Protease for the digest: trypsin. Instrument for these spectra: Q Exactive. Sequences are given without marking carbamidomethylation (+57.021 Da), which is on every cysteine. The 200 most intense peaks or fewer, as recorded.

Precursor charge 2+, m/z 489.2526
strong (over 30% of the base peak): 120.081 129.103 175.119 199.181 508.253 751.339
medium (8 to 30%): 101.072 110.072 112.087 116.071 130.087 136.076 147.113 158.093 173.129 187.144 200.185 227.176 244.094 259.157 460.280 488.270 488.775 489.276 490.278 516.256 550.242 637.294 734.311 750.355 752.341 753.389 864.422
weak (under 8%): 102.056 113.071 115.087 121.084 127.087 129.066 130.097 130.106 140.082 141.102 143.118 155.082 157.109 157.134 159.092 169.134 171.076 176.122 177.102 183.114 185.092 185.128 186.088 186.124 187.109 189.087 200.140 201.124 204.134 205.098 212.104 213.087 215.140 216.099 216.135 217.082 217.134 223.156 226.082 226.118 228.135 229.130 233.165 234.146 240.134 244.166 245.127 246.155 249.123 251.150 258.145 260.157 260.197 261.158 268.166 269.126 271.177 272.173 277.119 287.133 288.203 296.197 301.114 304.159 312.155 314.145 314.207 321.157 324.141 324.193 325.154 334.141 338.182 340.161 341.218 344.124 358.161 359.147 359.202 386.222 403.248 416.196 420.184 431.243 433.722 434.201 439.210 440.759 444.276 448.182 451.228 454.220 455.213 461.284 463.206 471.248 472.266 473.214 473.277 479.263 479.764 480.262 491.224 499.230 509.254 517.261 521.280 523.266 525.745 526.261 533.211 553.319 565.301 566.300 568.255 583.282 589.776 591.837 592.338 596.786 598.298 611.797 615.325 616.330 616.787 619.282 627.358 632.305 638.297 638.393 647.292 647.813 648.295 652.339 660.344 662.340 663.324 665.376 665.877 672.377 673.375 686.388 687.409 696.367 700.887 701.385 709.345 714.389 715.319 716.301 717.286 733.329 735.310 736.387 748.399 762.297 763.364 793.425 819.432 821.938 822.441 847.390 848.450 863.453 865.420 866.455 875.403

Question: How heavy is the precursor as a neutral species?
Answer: Taking the proton mass 1.00728 off the m/z and then multiplying by 2 gives 976.491 Da.

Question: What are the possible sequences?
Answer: LINEGFER
Posterior probability: 90%

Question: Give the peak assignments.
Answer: 175.119 (y1), 304.159 (y2), 451.228 (y3), 508.253 (y4), 637.294 (y5), 751.339 (y6), 864.422 (y7), 227.176 (b2), 341.218 (b3), 157.109 (y1-H2O), 158.093 (y1-NH3), 287.133 (y2-NH3), 434.201 (y3-NH3), 491.224 (y4-NH3), 619.282 (y5-H2O), 733.329 (y6-H2O), 734.311 (y6-NH3), 847.390 (y7-NH3), 324.193 (b3-NH3), 199.181 (a2), 177.102 (int GF-CO), 200.140 (int IN-CO), 205.098 (int GF), 216.099 (int NE-CO), 226.082 (int NE-H2O), 228.135 (int IN), 244.094 (int NE), 249.123 (int FE-CO), 277.119 (int FE), 301.114 (int NEG), 334.141 (int EGF), 448.182 (int NEGF), 102.056 (imm. E), 112.087 (imm. R-NH3), 120.081 (imm. F), 121.084 (imm. F isotope), 176.122 (y1 isotope), 200.185 (a2 isotope), 509.254 (y4 isotope), 638.297 (y5 isotope), 735.310 (y6-NH3 isotope), 752.341 (y6 isotope), 865.420 (y7 isotope)

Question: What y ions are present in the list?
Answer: y1, y2, y3, y4, y5, y6 and y7.